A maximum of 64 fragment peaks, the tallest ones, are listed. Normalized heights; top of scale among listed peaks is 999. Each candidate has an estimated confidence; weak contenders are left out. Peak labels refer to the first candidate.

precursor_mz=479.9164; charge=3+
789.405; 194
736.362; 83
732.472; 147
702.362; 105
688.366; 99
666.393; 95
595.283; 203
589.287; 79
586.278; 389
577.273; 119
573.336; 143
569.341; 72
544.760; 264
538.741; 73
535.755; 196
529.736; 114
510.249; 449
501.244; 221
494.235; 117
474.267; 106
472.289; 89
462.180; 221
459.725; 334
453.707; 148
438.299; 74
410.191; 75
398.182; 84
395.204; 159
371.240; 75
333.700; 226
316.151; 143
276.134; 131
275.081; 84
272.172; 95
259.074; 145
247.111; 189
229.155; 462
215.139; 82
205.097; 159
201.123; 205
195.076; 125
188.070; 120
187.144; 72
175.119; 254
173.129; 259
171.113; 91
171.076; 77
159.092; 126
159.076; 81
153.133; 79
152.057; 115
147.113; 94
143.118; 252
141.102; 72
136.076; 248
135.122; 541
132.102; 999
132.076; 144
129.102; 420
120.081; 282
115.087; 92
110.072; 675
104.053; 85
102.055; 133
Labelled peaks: 132.10 -> y1+, 201.12 -> b2+, 789.41 -> b8+, 395.20 -> b8++, 459.73 -> b9++, 510.25 -> b10++, 501.24 -> b10-H2O++, 544.76 -> b11-H2O++, 595.28 -> b12-H2O++, 173.13 -> a2+, 102.06 -> E immonium, 110.07 -> H immonium
Top candidate: LSGGHSLHETSTVL [uncertain]
Measured neutral mass: 1436.727 Da

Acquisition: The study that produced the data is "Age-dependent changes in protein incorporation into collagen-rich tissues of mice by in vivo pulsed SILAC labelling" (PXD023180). Organism of origin: Mus musculus. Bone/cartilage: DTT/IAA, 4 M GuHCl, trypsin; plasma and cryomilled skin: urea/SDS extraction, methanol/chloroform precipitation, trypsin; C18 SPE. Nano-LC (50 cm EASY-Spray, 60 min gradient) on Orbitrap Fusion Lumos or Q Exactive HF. Sample conditions: treatment: pulsed SILAC heavy lysine diet. Digestion of the proteins employed trypsin. Fragmentation mode: HCD.